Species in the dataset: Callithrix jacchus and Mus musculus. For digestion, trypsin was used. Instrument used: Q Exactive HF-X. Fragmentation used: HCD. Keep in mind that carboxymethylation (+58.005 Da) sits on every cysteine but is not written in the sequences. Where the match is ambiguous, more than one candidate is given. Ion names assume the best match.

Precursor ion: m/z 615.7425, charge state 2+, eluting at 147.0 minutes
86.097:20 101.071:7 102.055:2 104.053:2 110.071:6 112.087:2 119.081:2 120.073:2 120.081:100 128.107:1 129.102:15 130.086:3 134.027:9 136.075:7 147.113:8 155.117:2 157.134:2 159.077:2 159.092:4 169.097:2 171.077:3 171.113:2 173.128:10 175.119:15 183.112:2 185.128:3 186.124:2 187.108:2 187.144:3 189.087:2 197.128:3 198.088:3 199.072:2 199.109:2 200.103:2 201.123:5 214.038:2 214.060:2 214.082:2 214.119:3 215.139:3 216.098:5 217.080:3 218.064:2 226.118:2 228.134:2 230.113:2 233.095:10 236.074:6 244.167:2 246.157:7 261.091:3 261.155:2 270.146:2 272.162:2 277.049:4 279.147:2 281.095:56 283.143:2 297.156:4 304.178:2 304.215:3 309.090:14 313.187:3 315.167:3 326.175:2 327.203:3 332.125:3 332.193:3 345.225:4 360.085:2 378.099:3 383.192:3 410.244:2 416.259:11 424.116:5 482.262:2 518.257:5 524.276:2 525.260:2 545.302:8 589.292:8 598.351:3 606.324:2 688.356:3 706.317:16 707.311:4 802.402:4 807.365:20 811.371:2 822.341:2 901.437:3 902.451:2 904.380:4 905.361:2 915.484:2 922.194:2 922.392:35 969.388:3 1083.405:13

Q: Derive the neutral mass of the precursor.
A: The expression (m/z − 1.00728) × 2 evaluates to 1229.470 Da.

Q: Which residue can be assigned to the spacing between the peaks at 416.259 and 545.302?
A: That is a gap of 129.043, so it matches glutamate (E) (residue mass 129.043).

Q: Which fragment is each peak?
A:
ion	m/z
y(1)	175.119
y(2)	246.157
y(3)	345.225
y(4)	416.259
y(5)	545.302
y(6)	706.317
y(7)	807.365
y(8)	922.392
y(9)	1083.405
b(2)	309.090
b(3)	424.116
y(8)-H2O	904.380
y(8)-NH3	905.361
a(2)	281.095
internal AV	171.113
internal DT-CO	189.087
internal DT-H2O	199.072
internal DT	217.080
internal CD	277.049
internal CDT-H2O	360.085
internal CDT	378.099
imm(E)	102.055
imm(R-NH3)	112.087
imm(F)	120.081

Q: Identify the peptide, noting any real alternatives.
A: FCDTCEAVAR
How sure: high, 99%
Other possibilities: none in contention

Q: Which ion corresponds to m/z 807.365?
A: m/z 807.365 is assigned as y(7), that is, the last 7 residues (TCEAVAR), charge 1+.

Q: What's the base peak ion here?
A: Peak at m/z 120.081, assigned imm(F): the immonium ion of phenylalanine.